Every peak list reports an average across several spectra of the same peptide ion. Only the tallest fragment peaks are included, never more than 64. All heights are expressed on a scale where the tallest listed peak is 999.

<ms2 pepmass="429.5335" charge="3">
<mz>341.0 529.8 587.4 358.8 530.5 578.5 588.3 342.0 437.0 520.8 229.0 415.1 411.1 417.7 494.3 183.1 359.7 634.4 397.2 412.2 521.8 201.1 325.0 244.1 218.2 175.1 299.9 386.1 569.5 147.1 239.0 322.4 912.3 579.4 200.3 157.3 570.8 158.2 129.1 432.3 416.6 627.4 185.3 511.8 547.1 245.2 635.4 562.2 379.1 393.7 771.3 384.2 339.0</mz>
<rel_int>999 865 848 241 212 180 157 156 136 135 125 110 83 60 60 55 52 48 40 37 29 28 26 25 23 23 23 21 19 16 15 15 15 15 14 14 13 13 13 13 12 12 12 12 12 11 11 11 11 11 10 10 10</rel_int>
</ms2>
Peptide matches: {"IDADTHSDVADK": 0.99}
PTMs: none
Calculated monoisotopic mass: 1285.5786 Da
Cleavages seen: 5 of 11
Protein: Protein disulfide-isomerase C17H9.14c (SPAC17H9.14c, O13811)
Position in protein: 79-90
Stretches of unproven order: T5-H6, S7-K12
Assigned peaks:
| m/z | ion |
|---|---|
| 201.1 | a2 |
| 229.0 | b2 |
| 244.1 | y2-H2O |
| 299.9 | b3 |
| 397.2 | b4-H2O |
| 415.1 | b4 |
| 437.0 | y8++ |
| 494.3 | y9++ |
| 520.8 | y10-H2O++ |
| 529.8 | y10++ |
| 578.5 | y11-H2O++ or y11-NH3++ |
| 587.4 | y11++ |
| 634.4 | y6 |
| 635.4 | y6 iso1 |

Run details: Organism of origin: Schizosaccharomyces pombe. Fragment ions were generated by CID. Expect fragment mass errors of up to 0.5 m/z.